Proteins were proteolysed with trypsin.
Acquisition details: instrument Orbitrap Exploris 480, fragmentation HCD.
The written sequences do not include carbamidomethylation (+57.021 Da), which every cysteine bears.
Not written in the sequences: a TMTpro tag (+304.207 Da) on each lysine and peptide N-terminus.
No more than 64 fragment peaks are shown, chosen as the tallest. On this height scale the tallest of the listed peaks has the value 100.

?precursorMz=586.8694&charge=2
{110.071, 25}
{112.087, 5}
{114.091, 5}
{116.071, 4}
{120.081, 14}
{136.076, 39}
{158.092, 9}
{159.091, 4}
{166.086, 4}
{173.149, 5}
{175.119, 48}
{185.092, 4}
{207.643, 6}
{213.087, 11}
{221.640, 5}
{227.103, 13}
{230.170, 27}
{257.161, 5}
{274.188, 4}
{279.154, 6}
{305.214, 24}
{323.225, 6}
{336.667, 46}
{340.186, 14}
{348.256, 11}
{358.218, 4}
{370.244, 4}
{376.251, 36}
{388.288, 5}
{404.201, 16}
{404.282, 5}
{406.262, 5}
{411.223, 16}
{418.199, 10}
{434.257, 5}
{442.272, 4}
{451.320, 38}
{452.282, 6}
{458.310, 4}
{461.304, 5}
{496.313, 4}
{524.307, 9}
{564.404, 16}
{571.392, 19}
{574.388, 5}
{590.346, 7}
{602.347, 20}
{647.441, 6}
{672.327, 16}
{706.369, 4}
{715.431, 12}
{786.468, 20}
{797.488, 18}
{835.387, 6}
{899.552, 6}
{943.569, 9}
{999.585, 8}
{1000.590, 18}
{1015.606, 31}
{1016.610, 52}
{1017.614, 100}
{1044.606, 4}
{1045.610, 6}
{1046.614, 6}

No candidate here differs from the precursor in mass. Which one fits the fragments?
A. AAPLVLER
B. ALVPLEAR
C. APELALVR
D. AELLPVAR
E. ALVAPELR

C, i.e. APELALVR. Compare the matched b and y ions: 3 for A, 3 for B, 10 for C, 5 for D and 3 for E.

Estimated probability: 0.99
Annotation: {"112.087": "immonium R-NH3", "158.092": "y1-NH3", "175.119": "y1", "257.161": "y2-NH3", "274.188": "y2", "305.214": "tag ion", "340.186": "int. PEL", "348.256": "a1", "370.244": "y3-NH3", "376.251": "b1", "411.223": "int. PELA", "458.310": "y4", "524.307": "int. PELAL", "571.392": "y5", "602.347": "b3", "715.431": "b4", "786.468": "b5", "797.488": "y7", "899.552": "b6"}